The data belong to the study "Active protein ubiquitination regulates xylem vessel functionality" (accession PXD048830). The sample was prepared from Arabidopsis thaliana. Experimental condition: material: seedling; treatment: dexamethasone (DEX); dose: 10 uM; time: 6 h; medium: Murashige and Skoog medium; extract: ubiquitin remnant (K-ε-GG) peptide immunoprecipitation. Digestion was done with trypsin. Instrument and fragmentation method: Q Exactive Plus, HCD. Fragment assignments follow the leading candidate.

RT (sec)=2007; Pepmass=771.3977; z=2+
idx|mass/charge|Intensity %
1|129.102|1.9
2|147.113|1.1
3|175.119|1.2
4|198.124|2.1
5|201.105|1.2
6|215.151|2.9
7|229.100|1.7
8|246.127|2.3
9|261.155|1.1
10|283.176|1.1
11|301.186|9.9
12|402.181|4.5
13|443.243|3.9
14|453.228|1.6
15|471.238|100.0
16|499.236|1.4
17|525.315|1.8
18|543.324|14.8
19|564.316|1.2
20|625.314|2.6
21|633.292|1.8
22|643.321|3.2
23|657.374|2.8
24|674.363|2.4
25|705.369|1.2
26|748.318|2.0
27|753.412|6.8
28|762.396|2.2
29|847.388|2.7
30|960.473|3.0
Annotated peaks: {"175.119": "y1", "564.316": "b4-H2O", "633.292": "y6", "748.318": "y7", "762.396": "prec-H2O^2", "847.388": "y8", "960.473": "y9"}
Proposed sequence: EPLK[+114.0429]LVDGGESQR (confidence 0.90)
Precursor error: -2.4 ppm
Explained intensity: 8%
Bonds covered: 5 of 12
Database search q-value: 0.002
Neutral mass: 1540.781 Da